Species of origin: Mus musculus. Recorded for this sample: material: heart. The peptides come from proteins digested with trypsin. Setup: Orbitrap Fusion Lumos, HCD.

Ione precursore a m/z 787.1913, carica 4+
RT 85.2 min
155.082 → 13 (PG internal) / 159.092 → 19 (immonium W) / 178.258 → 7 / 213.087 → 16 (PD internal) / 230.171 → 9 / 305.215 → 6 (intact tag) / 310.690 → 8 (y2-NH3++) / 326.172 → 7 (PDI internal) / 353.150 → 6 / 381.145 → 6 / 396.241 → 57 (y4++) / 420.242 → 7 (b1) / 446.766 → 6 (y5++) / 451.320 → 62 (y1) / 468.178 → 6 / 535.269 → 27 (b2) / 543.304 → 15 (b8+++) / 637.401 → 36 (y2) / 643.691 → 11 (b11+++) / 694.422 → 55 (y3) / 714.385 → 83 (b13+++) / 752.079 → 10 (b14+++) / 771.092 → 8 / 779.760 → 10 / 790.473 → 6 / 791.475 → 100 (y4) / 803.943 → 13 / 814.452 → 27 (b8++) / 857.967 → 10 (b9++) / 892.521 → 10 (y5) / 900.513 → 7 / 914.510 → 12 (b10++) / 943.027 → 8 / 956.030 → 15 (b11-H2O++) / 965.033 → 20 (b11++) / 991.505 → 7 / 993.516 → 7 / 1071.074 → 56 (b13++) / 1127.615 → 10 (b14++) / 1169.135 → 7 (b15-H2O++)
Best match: [TMTpro]-DDFRK[TMTpro]ELDSITPDITPGWK[TMTpro]
Match probability: 99%
Calculated monoisotopic mass: 3144.7277 Da
Source protein: MICOS complex subunit Mic60 (Immt, Q8CAQ8)
Measured neutral mass: 3144.736 Da